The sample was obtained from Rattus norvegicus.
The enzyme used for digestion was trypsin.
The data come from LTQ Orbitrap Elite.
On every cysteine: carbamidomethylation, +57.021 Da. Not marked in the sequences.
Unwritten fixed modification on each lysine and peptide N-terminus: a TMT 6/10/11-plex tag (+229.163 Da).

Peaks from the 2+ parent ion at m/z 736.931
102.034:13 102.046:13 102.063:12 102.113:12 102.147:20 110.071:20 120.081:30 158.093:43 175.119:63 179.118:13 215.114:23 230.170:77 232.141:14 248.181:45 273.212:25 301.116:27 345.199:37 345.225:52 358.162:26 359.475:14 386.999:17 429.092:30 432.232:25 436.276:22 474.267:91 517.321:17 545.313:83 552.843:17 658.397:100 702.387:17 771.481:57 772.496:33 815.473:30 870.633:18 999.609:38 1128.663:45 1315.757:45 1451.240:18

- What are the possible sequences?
  DSLIIIDELGR - confident, 99%

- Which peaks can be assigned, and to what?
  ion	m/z
y1-NH3	158.093
y1	175.119
y2-NH3	215.114
intact tag	230.170
y2	232.141
b1	345.199
y3	345.225
IDE internal	358.162
b2	432.232
y4	474.267
a3	517.321
b3	545.313
b4	658.397
b5	771.481
y10	1128.663

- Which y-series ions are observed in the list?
  y1, y2, y3, y4 and y10.